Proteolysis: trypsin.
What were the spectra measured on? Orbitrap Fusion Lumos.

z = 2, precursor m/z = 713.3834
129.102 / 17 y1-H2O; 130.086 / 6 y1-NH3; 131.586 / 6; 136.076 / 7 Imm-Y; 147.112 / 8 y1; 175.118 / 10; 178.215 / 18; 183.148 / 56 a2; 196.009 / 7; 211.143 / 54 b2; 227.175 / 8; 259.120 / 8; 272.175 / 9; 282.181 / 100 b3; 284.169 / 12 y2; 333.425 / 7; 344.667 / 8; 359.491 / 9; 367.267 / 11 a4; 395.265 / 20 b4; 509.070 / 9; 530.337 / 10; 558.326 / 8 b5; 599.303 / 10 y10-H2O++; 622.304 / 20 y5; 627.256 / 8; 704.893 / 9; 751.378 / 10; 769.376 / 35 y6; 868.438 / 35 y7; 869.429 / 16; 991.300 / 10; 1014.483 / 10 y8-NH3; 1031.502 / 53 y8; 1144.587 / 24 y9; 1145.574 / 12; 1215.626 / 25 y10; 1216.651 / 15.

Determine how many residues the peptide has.
Residue count: 12.

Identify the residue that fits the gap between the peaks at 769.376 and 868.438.
The interval measures 99.062 and matches valine (V), residue mass 99.068.

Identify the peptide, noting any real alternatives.
PLALYVFSHNHK
Chance of being right: 99%

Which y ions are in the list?
y1, y2, y5, y6, y7, y8, y9 and y10.